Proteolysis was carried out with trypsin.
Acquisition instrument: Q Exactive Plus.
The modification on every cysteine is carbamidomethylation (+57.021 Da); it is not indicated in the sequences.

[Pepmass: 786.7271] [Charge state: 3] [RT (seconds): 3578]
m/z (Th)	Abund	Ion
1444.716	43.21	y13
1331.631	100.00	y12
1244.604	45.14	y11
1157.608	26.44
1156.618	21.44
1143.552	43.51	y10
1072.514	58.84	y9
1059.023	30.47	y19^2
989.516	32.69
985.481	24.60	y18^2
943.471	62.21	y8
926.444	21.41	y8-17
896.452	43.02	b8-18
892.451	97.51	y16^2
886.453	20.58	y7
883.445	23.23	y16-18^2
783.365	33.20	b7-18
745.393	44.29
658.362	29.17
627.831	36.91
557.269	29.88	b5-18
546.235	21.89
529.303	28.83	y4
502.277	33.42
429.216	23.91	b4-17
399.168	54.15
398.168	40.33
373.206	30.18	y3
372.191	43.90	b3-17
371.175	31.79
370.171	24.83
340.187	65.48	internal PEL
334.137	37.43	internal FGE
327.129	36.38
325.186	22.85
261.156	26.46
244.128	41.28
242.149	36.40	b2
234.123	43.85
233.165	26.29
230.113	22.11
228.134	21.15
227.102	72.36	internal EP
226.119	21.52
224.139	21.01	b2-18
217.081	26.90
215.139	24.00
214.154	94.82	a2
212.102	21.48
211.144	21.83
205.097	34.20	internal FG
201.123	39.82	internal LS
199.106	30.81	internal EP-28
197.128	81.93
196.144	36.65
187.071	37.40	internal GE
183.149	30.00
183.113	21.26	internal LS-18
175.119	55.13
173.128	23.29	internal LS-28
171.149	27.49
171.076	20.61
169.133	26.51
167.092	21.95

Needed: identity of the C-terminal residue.
That is lysine (K).

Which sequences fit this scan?
1) QLFGEPELLSTAEGNGWRPEK | 0.99

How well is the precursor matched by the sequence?
The computed m/z is 786.7290; the error is therefore -2.4 ppm.

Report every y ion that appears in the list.
y3, y4, y7, y8, y9, y10, y11, y12, y13, y16, y18 and y19.

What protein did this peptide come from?
Ubiquitin carboxyl-terminal hydrolase (E2E6S2), residues 211 to 231; number of other genes with the same peptide: 1.

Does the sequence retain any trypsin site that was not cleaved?
None present.